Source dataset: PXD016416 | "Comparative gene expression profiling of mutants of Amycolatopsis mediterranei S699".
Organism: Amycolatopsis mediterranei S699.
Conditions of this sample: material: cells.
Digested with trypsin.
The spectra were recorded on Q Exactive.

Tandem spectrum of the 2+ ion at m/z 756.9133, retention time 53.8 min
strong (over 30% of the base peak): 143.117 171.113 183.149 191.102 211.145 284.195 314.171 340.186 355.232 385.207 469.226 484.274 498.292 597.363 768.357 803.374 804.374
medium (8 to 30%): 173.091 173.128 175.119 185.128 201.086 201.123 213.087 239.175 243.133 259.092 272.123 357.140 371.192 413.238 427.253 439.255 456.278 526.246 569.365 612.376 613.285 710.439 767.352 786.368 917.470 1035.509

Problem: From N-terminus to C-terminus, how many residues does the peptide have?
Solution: It has 15 residues.

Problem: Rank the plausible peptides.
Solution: AVIAEILPIEEGSTA [99%]

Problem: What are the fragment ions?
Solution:
- y2, 191.102
- y8, 803.374
- b2, 171.113
- b3, 284.195
- b4, 355.232
- b5, 484.274
- b6, 597.363
- b7, 710.439
- y2-H2O, 173.091
- a2, 143.117
- a5, 456.278
- a6, 569.365
- internal LP-CO, 183.149
- internal IA, 185.128
- internal AE, 201.086
- internal LP, 211.145
- internal EI, 243.133
- internal EE, 259.092
- internal IAE, 314.171
- internal PIE, 340.186
- internal VIAE, 413.238
- internal IAEI, 427.253
- internal PIEE, 469.226
- internal PIEEG, 526.246

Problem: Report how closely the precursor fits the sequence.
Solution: The deviation from the calculated m/z of 756.9114 is +2.5 ppm.

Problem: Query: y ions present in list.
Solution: y2 and y8.